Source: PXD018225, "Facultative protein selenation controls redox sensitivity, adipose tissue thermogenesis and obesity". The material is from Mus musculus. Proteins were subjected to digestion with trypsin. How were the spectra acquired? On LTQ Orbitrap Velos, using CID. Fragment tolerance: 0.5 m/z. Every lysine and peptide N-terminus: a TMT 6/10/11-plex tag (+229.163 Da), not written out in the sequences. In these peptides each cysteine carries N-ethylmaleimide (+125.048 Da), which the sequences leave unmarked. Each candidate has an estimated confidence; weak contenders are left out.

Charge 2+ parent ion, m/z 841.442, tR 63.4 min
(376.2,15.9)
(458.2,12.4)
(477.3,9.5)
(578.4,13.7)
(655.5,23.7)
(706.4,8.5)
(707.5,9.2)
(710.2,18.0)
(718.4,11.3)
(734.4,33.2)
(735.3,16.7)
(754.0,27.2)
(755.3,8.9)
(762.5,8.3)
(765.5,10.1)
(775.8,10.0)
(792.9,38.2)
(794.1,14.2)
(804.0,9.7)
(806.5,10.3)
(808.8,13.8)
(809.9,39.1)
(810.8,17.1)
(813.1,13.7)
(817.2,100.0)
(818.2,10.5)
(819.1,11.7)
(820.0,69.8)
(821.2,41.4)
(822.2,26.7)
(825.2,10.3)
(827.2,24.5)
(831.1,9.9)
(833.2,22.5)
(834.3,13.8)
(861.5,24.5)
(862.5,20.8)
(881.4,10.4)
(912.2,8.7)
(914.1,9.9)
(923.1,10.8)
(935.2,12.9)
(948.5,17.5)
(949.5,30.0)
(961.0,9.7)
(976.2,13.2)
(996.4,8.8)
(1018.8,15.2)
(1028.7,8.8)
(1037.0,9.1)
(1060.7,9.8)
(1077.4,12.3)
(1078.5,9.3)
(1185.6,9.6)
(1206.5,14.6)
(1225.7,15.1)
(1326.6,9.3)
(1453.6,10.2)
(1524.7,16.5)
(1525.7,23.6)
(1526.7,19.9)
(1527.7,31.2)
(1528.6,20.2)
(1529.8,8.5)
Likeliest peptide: CFESPWTTK - 99%
Explained intensity: 15% | Bond coverage: 7 of 8 | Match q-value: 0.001 | Protein: Volume-regulated anion channel subunit LRRC8D (Lrrc8d, Q8BGR2) | Protein positions: 204-212 | Protein's organism: Mus musculus | Stretches of unproven order: P5-W6
Peak identities:
ion	m/z
b3	734.4
y5	861.5
y6	948.5
b3 M+1	735.3
y1	376.2
y3	578.4
b1	458.2
y7	1077.4
y2	477.3
y7 M+1	1078.5
a3	706.4